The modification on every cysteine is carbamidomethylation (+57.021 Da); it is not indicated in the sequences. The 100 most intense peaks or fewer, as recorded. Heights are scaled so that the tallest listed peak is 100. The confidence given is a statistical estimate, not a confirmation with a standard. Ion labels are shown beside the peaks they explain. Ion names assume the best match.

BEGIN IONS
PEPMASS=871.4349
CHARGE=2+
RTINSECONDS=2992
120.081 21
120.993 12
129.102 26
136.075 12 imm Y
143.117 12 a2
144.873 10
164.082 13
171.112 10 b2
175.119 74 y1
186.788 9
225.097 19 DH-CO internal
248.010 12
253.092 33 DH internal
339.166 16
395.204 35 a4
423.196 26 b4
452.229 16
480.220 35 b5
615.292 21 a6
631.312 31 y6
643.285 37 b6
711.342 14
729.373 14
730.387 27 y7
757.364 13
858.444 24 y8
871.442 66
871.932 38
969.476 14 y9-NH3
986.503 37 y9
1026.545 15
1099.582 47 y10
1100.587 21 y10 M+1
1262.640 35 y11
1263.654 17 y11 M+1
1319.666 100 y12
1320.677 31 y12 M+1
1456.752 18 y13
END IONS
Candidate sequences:
- AVDHGYLQQVAQAADR (very high)
Elemental formula: C74H116N24O25
Theoretical neutral mass: 1740.8543 Da
Mass error: +0.5 ppm
Bond coverage: 10 of 15
Order not shown by the fragments: A1-V2, A11-D15

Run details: Protease used: trypsin. MS2 spectra: HCD, acquired on Q Exactive.